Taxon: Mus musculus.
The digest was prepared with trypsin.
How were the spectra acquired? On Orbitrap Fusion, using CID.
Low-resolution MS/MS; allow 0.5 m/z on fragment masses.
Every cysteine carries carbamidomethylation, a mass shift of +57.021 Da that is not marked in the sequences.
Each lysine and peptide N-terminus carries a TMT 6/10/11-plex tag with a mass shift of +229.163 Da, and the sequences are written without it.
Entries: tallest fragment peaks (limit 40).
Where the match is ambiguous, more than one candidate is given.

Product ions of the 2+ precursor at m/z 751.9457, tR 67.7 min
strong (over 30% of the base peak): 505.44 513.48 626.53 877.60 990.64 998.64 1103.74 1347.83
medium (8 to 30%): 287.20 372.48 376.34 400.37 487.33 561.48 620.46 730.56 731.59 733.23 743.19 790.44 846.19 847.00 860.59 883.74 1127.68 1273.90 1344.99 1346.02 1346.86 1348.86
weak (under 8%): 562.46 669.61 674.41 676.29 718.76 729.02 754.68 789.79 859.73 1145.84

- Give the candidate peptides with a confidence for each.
  GILIQEDEK (high, 99%)

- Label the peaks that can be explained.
  998.64	b(7)
505.44	y(2)
513.48	b(3)
626.53	b(4)
1103.74	y(7)
990.64	y(6)
877.60	y(5)
743.19	precursor-H2O^2
620.46	y(3)
400.37	b(2)
1127.68	b(8)
883.74	b(6)
376.34	y(1)
287.20	b(1)
372.48	a(2)
860.59	y(5)-NH3
859.73	y(5)-H2O
754.68	b(5)

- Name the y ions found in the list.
  y1, y2, y3, y5, y6 and y7.

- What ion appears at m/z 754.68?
  The peak at m/z 754.68 comes from b(5), that is, the first 5 residues (GILIQ), charge 1+.

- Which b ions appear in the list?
  b1, b2, b3, b4, b5, b6, b7 and b8.

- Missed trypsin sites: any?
  No missed cleavages.